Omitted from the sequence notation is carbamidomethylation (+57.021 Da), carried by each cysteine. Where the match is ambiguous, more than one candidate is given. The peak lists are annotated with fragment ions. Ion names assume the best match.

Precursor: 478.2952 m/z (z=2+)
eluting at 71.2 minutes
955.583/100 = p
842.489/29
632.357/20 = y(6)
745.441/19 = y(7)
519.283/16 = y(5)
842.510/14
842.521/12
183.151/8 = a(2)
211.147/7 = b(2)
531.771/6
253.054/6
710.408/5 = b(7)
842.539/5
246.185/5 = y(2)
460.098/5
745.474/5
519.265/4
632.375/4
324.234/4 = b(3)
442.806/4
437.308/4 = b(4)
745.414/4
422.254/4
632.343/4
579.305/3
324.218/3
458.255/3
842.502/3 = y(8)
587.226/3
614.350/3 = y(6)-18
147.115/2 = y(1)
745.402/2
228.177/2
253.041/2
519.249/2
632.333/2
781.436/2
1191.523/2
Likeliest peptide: LPILGSEVK - almost certain, 99%
Mods: none
Formula: C44H78N10O13
Error: +0.9 ppm
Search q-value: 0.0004
Protein's organism: Fasciola hepatica
Measured neutral mass: 954.576 Da
Order taken from the database: G5-E7

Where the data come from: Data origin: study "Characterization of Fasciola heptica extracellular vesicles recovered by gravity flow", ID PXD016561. The sample was prepared from Fasciola hepatica. Sample details: material: extracellular vesicles from excretory-secretory products; time: adult stage, 5 h culture; extract: gravity flow dialysis isolation. Enzyme: trypsin.